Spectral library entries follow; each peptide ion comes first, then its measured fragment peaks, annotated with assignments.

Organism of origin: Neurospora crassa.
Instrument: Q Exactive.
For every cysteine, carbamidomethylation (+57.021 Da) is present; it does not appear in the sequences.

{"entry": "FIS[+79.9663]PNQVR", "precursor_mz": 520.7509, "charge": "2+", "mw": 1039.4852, "peak_mz": [101.072,102.055,110.072,112.088,115.087,120.081,129.066,129.103,136.063,136.076,139.087,141.102,147.113,149.045,158.093,167.057,167.082,169.098,171.150,173.129,175.119,181.097,183.150,226.119,233.166,244.093,272.173,274.188,299.062,301.060,307.668,345.979,515.259,516.287,613.343,614.328,682.364,697.369,710.364,725.384], "rel_int": [12,9,11,12,10,100,15,37,10,15,9,8,11,10,12,20,17,9,12,9,60,14,9,8,21,17,15,45,35,16,8,8,12,8,23,26,17,10,12,15], "annotation": ["immonium Q","","","immonium R-NH3","","immonium F","","","","","","","","","y1-NH3","","","","","","y1","","","","a2","","","y2","","","","","","y4","y5","","y6-H3PO4","","",""]}
Match confidence: 99%

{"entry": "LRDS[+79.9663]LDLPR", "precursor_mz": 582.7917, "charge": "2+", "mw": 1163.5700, "peak_mz": [101.071,102.056,104.107,105.066,110.072,112.087,115.087,120.081,129.103,130.087,136.062,136.076,139.087,141.102,147.113,158.092,167.082,169.097,175.119,183.150,184.074,201.124,226.156,244.166,253.166,255.145,272.172,301.189,385.259,440.263,491.260,533.806,542.811,543.305,554.346,682.356,760.434,782.459,797.416,826.478], "rel_int": [10,10,10,9,26,14,15,38,100,13,9,19,8,9,15,10,13,10,56,9,18,8,8,11,11,23,25,8,35,10,8,44,21,11,18,26,10,9,8,11], "annotation": ["","","","","","immonium R-NH3","","","","","","","","","","y1-NH3","","","y1","","","","","","b2-NH3","y2-NH3","y2","","y3","","","precursor-H3PO4(2+)","","","","b6-H3PO4","","","y7-H3PO4",""]}
Match confidence: 99%